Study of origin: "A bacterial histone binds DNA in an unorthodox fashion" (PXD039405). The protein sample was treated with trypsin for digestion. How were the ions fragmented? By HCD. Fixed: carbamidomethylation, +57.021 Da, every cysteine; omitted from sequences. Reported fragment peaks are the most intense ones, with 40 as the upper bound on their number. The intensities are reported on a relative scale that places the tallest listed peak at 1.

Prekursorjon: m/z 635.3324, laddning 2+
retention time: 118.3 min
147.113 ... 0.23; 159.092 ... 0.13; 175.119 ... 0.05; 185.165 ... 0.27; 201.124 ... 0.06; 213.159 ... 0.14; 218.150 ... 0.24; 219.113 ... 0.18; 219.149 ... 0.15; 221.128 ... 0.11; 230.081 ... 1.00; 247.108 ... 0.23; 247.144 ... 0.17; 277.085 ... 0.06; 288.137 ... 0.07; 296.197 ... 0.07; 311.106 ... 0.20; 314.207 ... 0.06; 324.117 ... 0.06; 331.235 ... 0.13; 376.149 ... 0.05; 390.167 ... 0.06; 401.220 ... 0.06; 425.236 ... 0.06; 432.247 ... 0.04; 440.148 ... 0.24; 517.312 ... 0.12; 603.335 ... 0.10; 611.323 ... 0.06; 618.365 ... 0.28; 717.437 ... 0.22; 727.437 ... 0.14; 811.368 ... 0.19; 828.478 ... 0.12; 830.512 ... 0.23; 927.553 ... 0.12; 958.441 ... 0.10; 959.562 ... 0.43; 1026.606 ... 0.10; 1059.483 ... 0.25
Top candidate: YM(+15.99)ELVTWLAK, probability 95%
Precursor mass error: +2.2 ppm; Share of listed intensity explained: 47%; From protein: L-glutamate gamma-semialdehyde dehydrogenase (putA, Q6MNK1); Species: Bdellovibrio bacteriovorus; Residues whose order the peaks leave open: Y1-M2
Identified fragments:
y1 147.113
imm W 159.092
y2-NH3 201.124
y2 218.150
b2-CH4SO 247.108
b2 311.106
y3-NH3 314.207
y3 331.235
b3-CH4SO 376.149
int. M(+15.99)EL 390.167
int. TWL 401.220
b3 440.148
y4 517.312
p-CH4SO 2+ 603.335
y5 618.365
y6 717.437
y7 830.512
y8 959.562